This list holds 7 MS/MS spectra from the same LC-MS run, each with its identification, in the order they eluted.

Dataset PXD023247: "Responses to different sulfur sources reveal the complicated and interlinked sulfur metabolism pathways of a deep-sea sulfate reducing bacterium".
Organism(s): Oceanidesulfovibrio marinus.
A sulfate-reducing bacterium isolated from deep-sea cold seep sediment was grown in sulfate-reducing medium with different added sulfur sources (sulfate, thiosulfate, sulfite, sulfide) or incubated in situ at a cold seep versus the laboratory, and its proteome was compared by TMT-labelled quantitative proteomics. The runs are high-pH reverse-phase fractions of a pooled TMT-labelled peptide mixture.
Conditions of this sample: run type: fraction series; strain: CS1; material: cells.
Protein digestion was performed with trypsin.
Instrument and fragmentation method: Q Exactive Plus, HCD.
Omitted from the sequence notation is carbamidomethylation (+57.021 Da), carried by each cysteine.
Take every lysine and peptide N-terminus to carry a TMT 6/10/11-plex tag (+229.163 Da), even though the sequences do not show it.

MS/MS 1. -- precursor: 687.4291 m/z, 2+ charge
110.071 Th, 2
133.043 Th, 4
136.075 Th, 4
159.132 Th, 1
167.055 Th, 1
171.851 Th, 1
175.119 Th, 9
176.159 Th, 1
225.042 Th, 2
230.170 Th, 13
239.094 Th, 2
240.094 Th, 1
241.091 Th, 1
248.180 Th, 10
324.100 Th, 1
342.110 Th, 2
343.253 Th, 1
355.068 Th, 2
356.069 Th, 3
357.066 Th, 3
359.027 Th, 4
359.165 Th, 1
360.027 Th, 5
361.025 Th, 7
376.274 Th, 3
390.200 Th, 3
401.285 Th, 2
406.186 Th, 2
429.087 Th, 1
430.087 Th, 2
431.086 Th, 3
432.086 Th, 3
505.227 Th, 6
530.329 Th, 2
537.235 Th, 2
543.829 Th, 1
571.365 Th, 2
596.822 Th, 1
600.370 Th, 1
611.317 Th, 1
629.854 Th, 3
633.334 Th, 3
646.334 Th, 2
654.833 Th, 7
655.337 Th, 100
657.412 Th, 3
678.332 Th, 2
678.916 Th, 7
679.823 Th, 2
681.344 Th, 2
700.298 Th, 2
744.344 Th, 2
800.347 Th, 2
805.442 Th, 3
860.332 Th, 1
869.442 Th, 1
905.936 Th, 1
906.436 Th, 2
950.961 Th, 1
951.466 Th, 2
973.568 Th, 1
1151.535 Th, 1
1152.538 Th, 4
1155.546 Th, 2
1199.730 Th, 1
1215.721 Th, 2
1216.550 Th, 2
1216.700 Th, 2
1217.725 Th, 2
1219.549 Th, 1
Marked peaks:
y1	175.119
intact tag	230.170
y3	401.285
y4	530.329
b5^2	543.829
b6^2	600.370
parent-NH3^2	678.916
b4	973.568
b6	1199.730
Interpretation: KQEELLR
Conf.: 0.90
Molecular formula: C55[13C]8H110N14[15N]2O17
Backbone bonds with an ion: 4 of 6

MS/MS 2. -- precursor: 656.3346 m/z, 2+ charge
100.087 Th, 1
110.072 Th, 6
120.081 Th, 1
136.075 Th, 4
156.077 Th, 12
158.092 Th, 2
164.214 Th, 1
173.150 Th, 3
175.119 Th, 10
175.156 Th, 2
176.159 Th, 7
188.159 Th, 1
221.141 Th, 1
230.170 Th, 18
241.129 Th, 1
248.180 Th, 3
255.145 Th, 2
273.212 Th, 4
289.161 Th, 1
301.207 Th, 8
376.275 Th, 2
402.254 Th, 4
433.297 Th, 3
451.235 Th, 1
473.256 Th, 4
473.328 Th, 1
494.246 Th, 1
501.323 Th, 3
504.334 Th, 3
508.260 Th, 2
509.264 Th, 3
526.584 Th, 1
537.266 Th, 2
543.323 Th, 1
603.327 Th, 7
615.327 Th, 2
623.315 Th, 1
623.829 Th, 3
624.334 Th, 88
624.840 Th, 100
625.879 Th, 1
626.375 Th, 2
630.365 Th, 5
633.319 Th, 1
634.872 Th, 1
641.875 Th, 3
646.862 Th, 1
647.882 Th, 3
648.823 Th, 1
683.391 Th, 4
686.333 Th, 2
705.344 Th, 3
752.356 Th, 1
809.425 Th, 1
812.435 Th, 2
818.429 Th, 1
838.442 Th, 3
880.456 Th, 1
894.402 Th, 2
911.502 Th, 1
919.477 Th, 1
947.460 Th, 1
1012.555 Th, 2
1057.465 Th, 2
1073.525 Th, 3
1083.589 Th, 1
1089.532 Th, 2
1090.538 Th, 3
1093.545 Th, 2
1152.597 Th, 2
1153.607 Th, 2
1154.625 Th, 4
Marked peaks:
y1-NH3	158.092
y1	175.119
intact tag	230.170
a1	273.212
b1	301.207
y5-CH4SO	543.323
parent-CH4SO^2	624.334
parent-CH4SO^2 13C	624.840
b5	705.344
b6	818.429
b7	919.477
y9-CH4SO	947.460
Interpretation: ASGMEITAM[Oxidation]R
Conf.: 0.90
Molecular formula: C50[13C]4H95N14[15N]O18S2
Backbone bonds with an ion: 5 of 9

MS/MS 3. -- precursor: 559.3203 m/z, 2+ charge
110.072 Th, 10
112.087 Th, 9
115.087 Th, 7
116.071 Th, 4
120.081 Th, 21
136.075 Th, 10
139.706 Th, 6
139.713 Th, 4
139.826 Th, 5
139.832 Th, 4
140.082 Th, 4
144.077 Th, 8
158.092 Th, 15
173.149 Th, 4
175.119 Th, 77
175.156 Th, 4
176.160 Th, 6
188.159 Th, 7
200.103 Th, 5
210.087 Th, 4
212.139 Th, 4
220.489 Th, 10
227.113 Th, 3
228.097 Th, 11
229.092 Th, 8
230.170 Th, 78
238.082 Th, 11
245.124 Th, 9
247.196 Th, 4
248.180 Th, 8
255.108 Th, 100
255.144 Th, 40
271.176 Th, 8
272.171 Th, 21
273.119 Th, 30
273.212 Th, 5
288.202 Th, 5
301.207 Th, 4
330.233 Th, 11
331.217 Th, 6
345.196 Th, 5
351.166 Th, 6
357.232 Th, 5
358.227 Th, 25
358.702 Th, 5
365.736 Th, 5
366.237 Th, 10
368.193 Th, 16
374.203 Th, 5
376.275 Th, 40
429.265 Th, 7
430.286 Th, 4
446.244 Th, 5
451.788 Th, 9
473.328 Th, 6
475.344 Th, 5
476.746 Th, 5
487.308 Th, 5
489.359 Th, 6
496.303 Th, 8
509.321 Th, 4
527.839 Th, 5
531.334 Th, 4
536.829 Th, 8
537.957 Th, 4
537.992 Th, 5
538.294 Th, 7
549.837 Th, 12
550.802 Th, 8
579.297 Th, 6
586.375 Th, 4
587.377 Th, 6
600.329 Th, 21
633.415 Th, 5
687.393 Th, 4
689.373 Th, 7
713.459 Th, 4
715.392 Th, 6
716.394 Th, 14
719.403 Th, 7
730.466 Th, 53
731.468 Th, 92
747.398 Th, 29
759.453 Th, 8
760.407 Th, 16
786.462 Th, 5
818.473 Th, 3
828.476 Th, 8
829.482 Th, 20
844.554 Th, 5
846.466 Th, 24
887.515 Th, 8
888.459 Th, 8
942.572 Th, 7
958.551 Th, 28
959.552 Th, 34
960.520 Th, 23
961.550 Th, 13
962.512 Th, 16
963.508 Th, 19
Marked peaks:
imm. R-NH3	112.087
imm. F	120.081
y1-NH3	158.092
y1	175.119
intact tag	230.170
y2-NH3	255.144
y2	272.171
a1	330.233
b1	358.227
b2	429.265
parent-NH3^2	550.802
b4	600.329
y6	689.373
a5	719.403
b5	747.398
y7	760.407
a6	818.473
b6	846.466
Interpretation: QAGNFVPR
Conf.: 0.99
Molecular formula: C47[13C]4H81N14[15N]O13
Backbone bonds with an ion: 6 of 7

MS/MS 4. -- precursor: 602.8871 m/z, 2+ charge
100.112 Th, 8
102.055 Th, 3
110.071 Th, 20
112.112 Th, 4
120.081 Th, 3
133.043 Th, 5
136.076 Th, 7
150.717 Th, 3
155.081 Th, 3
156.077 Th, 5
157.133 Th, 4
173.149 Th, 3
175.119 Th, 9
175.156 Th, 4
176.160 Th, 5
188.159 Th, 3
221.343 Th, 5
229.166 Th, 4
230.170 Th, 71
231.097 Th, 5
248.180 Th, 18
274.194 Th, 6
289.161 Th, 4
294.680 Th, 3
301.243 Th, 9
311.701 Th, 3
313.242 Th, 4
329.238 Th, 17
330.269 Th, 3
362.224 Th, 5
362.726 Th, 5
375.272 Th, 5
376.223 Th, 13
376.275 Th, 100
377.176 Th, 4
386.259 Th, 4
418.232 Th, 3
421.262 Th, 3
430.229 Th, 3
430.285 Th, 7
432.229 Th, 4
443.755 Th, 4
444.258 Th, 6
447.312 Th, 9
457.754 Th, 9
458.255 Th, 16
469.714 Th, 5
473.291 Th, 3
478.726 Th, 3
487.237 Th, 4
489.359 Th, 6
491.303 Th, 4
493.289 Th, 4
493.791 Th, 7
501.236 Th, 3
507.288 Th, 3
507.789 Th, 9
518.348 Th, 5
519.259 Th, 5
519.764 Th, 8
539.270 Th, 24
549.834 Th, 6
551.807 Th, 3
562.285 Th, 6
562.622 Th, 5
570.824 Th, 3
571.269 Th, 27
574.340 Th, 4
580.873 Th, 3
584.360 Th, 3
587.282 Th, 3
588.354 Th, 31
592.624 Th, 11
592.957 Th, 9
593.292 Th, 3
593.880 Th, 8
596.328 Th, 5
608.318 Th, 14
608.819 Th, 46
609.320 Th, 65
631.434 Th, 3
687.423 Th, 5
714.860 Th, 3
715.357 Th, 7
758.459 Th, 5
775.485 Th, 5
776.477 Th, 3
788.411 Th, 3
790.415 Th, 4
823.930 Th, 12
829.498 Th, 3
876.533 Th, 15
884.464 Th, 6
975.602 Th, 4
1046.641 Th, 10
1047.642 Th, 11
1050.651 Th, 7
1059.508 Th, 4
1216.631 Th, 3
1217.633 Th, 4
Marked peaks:
intact tag	230.170
a1	301.243
b1	329.238
y1	376.275
b2	430.285
y2	447.312
y3	518.348
b4	574.340
parent-H2O^2	593.880
y4	631.434
b5	687.423
b6	758.459
y6	775.485
b7	829.498
y7	876.533
Interpretation: VTGSLAAK
Conf.: 0.99
Molecular formula: C48[13C]8H99N11[15N]2O15
Backbone bonds with an ion: 6 of 7

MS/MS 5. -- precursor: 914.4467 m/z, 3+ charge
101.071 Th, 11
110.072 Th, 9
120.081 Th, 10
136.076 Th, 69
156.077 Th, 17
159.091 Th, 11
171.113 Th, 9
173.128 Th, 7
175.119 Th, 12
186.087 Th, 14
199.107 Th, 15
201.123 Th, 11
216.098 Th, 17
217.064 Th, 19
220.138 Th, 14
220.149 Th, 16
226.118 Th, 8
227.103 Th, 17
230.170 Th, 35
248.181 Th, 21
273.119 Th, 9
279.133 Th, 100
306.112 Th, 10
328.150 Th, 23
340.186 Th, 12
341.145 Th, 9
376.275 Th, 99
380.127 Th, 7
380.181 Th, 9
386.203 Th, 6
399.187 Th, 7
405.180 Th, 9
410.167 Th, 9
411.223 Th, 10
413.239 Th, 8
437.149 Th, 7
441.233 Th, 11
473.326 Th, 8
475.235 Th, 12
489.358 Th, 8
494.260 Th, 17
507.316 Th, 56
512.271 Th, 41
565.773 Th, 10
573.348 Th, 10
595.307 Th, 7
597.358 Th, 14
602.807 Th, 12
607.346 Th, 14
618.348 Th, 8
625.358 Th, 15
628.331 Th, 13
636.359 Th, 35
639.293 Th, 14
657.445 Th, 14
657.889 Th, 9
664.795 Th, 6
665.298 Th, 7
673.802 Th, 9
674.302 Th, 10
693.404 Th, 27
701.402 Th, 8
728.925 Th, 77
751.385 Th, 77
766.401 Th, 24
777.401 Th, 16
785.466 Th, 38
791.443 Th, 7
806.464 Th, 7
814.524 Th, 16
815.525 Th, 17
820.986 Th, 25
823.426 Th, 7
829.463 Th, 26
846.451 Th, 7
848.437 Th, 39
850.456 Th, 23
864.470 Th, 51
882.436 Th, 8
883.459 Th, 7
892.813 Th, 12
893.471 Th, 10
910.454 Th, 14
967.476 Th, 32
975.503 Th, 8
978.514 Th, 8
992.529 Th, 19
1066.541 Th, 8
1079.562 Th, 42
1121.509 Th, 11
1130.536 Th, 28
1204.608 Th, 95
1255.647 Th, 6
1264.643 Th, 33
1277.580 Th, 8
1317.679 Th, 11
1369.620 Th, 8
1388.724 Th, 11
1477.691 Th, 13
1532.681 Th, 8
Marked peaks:
imm. Q	101.071
imm. F	120.081
imm. Y	136.076
intact tag	230.170
internal GQS	273.119
y1	376.275
internal SLGQ	386.203
internal M[Oxidation]SLG	405.180
y2	507.316
y8-H2O^2	595.307
y3-H2O	618.348
y3	636.359
y4	751.385
b4	766.401
b5	823.426
b6-CH4SO	846.451
y5	864.470
b6	910.454
b7	967.476
y6-NH3	975.503
y6	992.529
b8-CH4SO	1066.541
y7	1079.562
b8	1130.536
y9	1264.643
b9	1277.580
b11	1477.691
Interpretation: M[Oxidation]FLEGSGYM[Oxidation]SLGQSQIDEMK
Conf.: 0.99
Molecular formula: C112[13C]8H191N25[15N]2O39S3
Backbone bonds with an ion: 14 of 19

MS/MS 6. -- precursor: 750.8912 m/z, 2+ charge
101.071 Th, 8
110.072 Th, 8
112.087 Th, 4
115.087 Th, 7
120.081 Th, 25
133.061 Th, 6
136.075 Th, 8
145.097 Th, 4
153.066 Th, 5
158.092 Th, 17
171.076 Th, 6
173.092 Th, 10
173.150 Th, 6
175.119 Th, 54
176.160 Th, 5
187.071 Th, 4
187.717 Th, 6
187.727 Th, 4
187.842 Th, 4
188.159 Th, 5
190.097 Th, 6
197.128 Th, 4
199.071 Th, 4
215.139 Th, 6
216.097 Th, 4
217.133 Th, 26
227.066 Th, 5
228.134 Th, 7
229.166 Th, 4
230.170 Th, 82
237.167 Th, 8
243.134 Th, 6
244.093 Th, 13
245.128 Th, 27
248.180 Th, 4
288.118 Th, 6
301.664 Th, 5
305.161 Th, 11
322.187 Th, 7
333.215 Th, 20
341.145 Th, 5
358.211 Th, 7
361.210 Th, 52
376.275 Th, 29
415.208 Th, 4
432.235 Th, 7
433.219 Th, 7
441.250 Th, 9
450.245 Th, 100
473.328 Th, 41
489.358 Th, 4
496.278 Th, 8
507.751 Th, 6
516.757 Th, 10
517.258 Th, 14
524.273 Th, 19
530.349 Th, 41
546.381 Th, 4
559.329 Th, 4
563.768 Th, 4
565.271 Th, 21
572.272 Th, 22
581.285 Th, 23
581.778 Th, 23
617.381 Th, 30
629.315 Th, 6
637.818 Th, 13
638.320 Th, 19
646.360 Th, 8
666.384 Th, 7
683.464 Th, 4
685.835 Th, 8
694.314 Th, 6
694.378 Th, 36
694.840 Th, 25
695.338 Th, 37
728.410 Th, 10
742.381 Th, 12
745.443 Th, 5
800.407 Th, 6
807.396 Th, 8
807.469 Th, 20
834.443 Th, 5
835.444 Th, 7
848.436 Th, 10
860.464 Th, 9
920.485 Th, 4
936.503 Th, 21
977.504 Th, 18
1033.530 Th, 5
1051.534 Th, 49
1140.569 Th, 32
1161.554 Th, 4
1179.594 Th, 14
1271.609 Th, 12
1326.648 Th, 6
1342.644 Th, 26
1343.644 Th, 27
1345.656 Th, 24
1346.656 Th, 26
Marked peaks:
imm. Q	101.071
imm. R-NH3	112.087
imm. F	120.081
imm. Y	136.075
y1-NH3	158.092
y1	175.119
internal LE-CO	215.139
internal DQ-CO	216.097
intact tag	230.170
internal LE	243.134
internal DQ	244.093
y2-NH3	305.161
y2	322.187
a1	333.215
b1	361.210
y3-H2O	432.235
y3-NH3	433.219
y3	450.245
a2	496.278
b2	524.273
y4	565.271
a4	666.384
y5	694.314
b4	694.378
parent-NH3^2	742.381
y6	807.396
b5	807.469
y7	920.485
b6	936.503
y8	977.504
b7-H2O	1033.530
b7	1051.534
y9	1140.569
b8	1179.594
b9	1326.648
Interpretation: MYGILEDQFR
Conf.: 0.99
Molecular formula: C65[13C]4H106N15[15N]O19S
Backbone bonds with an ion: 9 of 9

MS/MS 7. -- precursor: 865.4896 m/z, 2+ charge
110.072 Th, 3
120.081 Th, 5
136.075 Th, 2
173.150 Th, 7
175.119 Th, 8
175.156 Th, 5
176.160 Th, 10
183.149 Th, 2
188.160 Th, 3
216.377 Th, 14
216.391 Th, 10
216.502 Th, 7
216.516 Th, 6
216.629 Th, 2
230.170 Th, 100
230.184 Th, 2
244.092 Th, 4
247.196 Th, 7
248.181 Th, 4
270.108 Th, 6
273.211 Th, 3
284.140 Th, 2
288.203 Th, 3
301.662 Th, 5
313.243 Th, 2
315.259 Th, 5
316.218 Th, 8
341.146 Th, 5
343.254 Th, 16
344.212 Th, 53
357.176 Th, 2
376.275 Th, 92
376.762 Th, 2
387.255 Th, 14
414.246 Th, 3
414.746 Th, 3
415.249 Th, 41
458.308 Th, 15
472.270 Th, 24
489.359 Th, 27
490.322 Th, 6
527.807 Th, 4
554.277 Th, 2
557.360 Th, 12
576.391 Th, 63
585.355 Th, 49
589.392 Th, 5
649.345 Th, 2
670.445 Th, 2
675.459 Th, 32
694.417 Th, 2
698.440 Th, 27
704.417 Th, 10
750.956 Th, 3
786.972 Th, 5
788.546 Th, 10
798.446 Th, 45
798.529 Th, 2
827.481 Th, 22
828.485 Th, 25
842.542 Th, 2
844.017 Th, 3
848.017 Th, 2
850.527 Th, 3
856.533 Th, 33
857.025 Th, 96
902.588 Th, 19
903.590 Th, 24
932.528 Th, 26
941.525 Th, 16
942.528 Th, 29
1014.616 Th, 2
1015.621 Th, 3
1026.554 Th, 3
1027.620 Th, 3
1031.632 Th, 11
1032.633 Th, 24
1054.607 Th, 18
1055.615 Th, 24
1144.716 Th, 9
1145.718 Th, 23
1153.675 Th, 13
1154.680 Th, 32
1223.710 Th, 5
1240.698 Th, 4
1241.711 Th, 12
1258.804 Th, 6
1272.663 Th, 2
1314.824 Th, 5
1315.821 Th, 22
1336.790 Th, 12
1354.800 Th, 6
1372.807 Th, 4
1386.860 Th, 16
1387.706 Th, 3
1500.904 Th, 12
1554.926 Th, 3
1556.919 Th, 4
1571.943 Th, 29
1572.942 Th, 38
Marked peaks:
imm. F	120.081
y1	175.119
intact tag	230.170
y2	288.203
a1	315.259
b1	343.254
y4	458.308
b2	490.322
b3	589.392
b4	704.417
y7	798.446
b6	932.528
y9	1026.554
b9	1272.663
Interpretation: LFVDIDPQDAVIR
Conf.: 0.90
Molecular formula: C76[13C]4H129N18[15N]O23
Backbone bonds with an ion: 8 of 12
Another precursor seems to contribute: NAGLLENIVSLK, charge 2, m/z 865.03; its peaks: y1 376.275, b2 415.249, b3 472.270, y2 489.359, y3 576.391, b4 585.355, y4 675.459, b5 698.440, y5 788.546, b6 827.481, y6 902.588, b7 941.525, y7 1031.632, b8 1054.607, y8 1144.716, b9 1153.675, y10 1314.824